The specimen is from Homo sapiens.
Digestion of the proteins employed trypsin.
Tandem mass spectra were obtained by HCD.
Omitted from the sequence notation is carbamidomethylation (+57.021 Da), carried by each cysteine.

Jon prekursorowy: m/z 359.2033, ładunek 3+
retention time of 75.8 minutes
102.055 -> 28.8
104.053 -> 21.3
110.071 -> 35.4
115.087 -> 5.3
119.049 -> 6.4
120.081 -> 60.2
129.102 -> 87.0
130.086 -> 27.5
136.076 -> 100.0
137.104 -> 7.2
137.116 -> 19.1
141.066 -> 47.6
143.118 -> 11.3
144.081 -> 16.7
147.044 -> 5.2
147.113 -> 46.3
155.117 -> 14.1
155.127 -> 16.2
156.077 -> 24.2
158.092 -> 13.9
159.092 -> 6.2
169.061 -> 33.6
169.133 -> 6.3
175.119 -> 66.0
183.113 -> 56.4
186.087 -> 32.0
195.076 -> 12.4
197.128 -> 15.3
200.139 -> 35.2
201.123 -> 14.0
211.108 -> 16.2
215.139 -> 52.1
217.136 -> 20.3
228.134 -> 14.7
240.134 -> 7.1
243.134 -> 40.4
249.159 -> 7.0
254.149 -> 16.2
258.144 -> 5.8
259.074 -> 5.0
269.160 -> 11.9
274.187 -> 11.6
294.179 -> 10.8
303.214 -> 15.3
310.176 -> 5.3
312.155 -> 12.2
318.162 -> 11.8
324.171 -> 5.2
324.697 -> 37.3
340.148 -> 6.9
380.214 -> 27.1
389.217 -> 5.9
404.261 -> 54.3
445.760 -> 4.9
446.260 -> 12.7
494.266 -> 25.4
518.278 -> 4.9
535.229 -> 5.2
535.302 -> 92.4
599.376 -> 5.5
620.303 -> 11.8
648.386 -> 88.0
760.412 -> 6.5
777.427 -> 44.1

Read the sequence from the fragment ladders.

Precursor m/z = 359.2033, charge = 3+, neutral mass = 1074.588 Da.

Starting from water plus a proton (19.018), the y series reads from the C-terminus:
y1 175.119: +156.101 = R
y2 303.214: +128.095 = K
y3 404.261: +101.047 = T
y4 535.302: +131.041 = M
y5 648.386: +113.084 = L/I
y6 777.427: +129.041 = E
Subtract the last y ion from the whole peptide (MH+): 298.17 = an unread stretch

Together the steps give [298.17 Da]ELMTKR, with each open stretch written as its mass. Each L may be isoleucine.

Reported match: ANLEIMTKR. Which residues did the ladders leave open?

- ANL: calculated 298.164, observed 298.17
Total: 1074.586 Da calculated, 1074.588 Da from the precursor.

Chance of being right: 99%
Ions assigned: immonium E at 102.06, immonium M at 104.05, a2 at 158.09, b2-17 at 169.06, y1 at 175.12, b2 at 186.09, y2 at 303.21, y5^2 at 324.70, y6-18^2 at 380.21, y6^2 at 389.22, y3 at 404.26, y7^2 at 445.76, y8-17^2 at 494.27, y4-17 at 518.28, y4 at 535.30, y5 at 648.39, y6 at 777.43